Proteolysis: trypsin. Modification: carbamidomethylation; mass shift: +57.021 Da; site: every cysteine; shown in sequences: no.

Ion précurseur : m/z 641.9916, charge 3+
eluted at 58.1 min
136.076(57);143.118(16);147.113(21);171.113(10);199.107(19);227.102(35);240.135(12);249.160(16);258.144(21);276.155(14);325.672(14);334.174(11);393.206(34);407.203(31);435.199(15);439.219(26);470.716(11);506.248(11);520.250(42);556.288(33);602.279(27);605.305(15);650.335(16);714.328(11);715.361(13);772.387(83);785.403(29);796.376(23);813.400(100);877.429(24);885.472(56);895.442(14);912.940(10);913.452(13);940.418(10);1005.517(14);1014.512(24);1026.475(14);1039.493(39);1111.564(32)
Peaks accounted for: 147.113 is y1 +K; 276.155 is y2 +E; 439.219 is y3 +Y; 602.279 is y4 +Y; 715.361 is y5 +L; 772.387 is y6 +G; 885.472 is y7 +I; 1014.512 is y8 +E; 1111.564 is y9 +P; 556.288 is y9++; 877.429 is y14++; 912.940 is y15++ +A; 171.113 is b2 +VA; 650.335 is b6; 325.672 is b6++; 813.400 is b7 +Y; 407.203 is b7++; 1039.493 is b9 +PE; 520.250 is b9++; 605.305 is b11++ +IG; 258.144 is y2-H2O; 796.376 is b7-NH3; 143.118 is a2; 785.403 is a7; 199.107 is PE-CO internal; 227.102 is PE internal; 334.174 is GLY internal; 136.076 is immonium Y
Best candidate: VAHREGYPEIGLYYEK (99%)
Molecular formula: C89H130N22O26 | Precursor error: +0.2 ppm | Matched intensity: 83% | Residues the ladder does not order: H3-G6